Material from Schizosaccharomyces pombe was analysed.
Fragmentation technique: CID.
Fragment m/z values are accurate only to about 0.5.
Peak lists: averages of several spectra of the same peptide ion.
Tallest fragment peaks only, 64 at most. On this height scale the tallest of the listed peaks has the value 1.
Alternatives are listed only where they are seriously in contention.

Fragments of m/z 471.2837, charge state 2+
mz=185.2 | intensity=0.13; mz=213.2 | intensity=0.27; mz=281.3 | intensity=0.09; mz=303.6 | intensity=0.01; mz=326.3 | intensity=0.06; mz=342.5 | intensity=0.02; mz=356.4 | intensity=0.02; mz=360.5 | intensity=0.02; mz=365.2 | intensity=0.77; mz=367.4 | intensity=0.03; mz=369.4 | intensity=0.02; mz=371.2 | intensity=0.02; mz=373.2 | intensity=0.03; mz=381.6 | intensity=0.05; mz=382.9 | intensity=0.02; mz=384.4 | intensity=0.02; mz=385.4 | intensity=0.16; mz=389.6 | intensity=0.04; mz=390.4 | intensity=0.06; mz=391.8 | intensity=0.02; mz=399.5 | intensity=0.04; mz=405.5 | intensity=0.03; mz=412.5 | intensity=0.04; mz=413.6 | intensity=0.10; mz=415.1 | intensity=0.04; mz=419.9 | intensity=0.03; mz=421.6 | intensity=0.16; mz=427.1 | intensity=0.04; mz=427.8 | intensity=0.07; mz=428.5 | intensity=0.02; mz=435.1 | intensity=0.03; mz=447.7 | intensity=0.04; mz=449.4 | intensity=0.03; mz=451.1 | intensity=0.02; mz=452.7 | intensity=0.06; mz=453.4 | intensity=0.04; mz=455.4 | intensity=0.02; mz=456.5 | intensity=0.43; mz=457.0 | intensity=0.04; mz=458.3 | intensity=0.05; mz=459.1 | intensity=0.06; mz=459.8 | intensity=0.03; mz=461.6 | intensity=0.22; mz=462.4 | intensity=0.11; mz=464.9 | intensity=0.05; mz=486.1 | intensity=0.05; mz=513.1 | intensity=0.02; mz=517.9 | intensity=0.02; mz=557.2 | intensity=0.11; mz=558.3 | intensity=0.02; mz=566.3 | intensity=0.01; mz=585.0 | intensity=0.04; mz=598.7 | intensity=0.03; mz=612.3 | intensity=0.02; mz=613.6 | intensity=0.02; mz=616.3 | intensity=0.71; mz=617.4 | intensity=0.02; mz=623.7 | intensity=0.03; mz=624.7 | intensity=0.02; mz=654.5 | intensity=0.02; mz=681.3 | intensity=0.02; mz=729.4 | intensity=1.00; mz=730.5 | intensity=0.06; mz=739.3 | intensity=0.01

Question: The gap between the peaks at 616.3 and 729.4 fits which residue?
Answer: gap=113.1; residue=leucine or isoleucine (L/I); residue mass=113.1

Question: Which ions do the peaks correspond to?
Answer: 385.4 is y3 +PLR, 456.5 is y4 +A, 616.3 is y5 +C(cam), 729.4 is y6 +I, 365.2 is y6^2+, 421.6 is y7^2+ +L, 213.2 is b2 +VL, 326.3 is b3 +I, 557.2 is b5 +C(cam)A, 185.2 is a2, 558.3 is b5 isotope, 617.4 is y5 isotope, 730.5 is y6 isotope

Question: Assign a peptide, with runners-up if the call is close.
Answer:
- VLIC(cam)APLR (almost certain)

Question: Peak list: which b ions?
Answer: b2, b3 and b5.

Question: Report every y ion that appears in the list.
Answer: y3, y4, y5, y6 and y7.

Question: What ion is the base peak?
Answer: m/z 729.4 is due to y6, that is, the last 6 residues (ICAPLR), charge 1+.

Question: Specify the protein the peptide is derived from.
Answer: Mannan polymerase II complex anp1 subunit (anp1, O74745), residues 100 to 107.